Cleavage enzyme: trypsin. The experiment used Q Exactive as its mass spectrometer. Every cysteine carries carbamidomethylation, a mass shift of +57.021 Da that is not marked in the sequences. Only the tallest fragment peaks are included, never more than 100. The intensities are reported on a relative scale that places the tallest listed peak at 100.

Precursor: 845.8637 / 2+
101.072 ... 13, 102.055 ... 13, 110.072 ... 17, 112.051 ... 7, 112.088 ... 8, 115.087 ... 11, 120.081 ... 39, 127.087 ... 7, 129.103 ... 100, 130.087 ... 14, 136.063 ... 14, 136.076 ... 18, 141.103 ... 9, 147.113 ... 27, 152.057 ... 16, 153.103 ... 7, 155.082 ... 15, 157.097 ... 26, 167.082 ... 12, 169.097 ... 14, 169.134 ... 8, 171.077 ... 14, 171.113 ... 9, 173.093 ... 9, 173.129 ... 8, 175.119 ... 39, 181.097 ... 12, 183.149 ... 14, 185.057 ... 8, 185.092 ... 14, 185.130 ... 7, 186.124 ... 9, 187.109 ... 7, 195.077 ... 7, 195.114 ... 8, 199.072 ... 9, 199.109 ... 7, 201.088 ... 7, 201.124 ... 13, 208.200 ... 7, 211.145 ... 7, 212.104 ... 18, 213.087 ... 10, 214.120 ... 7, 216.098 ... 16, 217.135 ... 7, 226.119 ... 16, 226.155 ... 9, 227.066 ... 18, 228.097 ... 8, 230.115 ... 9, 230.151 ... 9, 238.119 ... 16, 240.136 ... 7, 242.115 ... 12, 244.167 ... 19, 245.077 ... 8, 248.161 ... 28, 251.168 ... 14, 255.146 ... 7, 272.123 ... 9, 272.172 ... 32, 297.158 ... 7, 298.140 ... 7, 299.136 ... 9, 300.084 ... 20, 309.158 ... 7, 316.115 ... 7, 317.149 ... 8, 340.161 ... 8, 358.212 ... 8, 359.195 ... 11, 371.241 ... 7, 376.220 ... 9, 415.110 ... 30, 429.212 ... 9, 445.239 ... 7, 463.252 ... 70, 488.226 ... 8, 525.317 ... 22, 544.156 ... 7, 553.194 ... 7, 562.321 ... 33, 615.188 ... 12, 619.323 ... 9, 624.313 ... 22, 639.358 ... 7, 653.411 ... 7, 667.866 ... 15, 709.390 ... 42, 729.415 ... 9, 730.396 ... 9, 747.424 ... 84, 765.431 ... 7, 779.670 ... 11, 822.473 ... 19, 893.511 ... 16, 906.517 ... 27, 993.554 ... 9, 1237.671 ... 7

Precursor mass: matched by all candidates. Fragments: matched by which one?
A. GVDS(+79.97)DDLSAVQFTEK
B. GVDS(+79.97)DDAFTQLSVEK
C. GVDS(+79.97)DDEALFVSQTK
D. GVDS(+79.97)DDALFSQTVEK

C: GVDS(+79.97)DDEALFVSQTK. A count of matched b and y ions gives 3 for A, 3 for B, 10 for C and 3 for D.

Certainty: high
Peaks accounted for:
ion	m/z
a2	129.10
y4	463.25
y6	709.39
imm. F	120.08
y5	562.32
y2	248.16
y1	147.11
b2	157.10
y7	822.47
y8	893.51
y1-NH3	130.09
imm. E	102.06
imm. Q	101.07
y3-NH3	359.20
y2-H2O	230.15
y3	376.22
b3	272.12
int SQT-H2O	299.14
int SQT	317.15
y3-H2O	358.21
y4-H2O	445.24
int DEA	316.12